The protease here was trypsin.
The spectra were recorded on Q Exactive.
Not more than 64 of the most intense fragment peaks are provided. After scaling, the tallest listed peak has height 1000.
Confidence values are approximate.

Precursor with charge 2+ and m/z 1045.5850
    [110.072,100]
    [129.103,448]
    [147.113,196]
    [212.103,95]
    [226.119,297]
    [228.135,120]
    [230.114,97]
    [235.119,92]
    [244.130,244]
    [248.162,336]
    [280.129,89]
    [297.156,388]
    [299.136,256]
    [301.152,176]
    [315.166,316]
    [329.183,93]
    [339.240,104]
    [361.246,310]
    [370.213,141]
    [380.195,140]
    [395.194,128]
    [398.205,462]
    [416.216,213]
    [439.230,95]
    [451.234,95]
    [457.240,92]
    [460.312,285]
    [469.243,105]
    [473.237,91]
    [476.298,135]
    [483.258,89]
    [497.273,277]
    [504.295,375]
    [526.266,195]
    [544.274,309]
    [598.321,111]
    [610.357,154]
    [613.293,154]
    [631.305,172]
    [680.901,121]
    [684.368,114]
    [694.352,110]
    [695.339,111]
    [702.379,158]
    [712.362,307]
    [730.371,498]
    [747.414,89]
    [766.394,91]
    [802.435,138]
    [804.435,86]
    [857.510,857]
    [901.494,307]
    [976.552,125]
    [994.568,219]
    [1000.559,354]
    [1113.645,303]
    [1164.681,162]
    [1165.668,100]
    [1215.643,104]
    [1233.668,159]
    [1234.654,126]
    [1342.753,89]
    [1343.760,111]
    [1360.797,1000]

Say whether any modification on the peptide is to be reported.
No, nothing to report.

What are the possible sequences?
- DKATGASVPVGIHPSNVVITK (high)

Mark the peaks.
y13 = 1360.797; y8 = 857.510; b8 = 730.371; b4-H2O = 398.205; y1-H2O = 129.103; b3-H2O = 297.156; PVGIH internal = 504.295; y2 = 248.162; b3 = 315.166; y3 = 361.246; b6 = 544.274; b8-H2O = 712.362; b2-H2O = 226.119; y4 = 460.312; PSNVV internal = 497.273; PSN internal = 299.136; b2 = 244.130; y9 = 994.568; b4 = 416.216; y1 = 147.113; b6-H2O = 526.266; SNV internal = 301.152; b7 = 631.305; y11 = 1164.681; b13 = 1233.668; a8 = 702.379; PSNVVI internal = 610.357; b7-H2O = 613.293; y9-H2O = 976.552; y13^2+ = 680.901; y13-NH3 = 1343.760; b13-H2O = 1215.643; H immonium = 110.072; ATG internal = 230.114; ATG-H2O internal = 212.103; HP internal = 235.119; b16^2+ = 766.394; b5 = 473.237; b11-H2O^2+ = 483.258